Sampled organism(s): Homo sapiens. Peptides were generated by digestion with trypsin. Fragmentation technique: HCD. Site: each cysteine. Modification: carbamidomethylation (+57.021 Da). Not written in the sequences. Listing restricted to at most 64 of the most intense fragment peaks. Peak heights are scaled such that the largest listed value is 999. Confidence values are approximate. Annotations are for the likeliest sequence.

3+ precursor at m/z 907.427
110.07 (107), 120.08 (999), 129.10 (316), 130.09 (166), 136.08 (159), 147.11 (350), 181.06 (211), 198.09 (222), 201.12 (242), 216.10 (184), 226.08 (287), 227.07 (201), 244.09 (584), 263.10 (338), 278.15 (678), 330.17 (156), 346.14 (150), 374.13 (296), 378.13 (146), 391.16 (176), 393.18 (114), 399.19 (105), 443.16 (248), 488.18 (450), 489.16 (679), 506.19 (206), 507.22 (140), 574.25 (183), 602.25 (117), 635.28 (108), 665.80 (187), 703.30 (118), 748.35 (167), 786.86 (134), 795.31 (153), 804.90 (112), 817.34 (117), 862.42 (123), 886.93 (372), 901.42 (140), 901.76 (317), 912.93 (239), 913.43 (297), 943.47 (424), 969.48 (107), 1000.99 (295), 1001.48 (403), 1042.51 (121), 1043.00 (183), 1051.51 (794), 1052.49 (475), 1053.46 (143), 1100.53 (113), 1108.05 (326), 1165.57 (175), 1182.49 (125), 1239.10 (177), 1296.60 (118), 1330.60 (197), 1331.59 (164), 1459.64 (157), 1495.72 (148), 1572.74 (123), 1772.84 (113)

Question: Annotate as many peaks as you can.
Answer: {"120.08": "immonium F", "1051.51": "y18^2+", "489.16": "b4-17", "278.15": "y2", "244.09": "b2", "488.18": "b4-18", "943.47": "y16^2+", "1001.48": "y17^2+ isotope", "886.93": "y15^2+", "147.11": "y1", "263.10": "internal-DF", "1108.05": "y19^2+", "901.76": "parent-17^3+", "129.10": "y1-18", "374.13": "b3-17", "1000.99": "y17^2+", "226.08": "b2-18", "201.12": "internal-IS", "506.19": "b4", "227.07": "b2-17", "1330.60": "y11", "665.80": "y11^2+", "216.10": "a2", "1043.00": "y18-17^2+", "1239.10": "y21^2+", "391.16": "b3", "1165.57": "y20^2+", "130.09": "y1-17", "1459.64": "y12", "330.17": "internal-N(+0.98)IT", "795.31": "y7", "378.13": "internal-DFN(+0.98)", "507.22": "y4", "901.42": "parent-18^3+", "786.86": "y13^2+", "1572.74": "y13", "1042.51": "y18-18^2+", "703.30": "b6-17", "1296.60": "y22^2+", "817.34": "b7-18", "602.25": "b5-17", "393.18": "y3", "1772.84": "y15", "635.28": "y6", "110.07": "immonium H"}

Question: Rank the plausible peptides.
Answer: QDFN(+0.98)ITDISLLEHRLECGANDMK
Match probability: 0.99

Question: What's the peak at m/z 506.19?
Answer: The peak at m/z 506.19 is the ion b4, which here means the first 4 residues (QDFN), charge 1+.

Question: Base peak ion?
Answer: The ion observed at m/z 120.08 is immonium F. It represents the immonium ion of phenylalanine.

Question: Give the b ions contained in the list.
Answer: b2, b3 and b4.

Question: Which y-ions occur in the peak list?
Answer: y1, y2, y3, y4, y6, y7, y11, y12, y13, y15, y16, y17, y18, y19, y20, y21 and y22.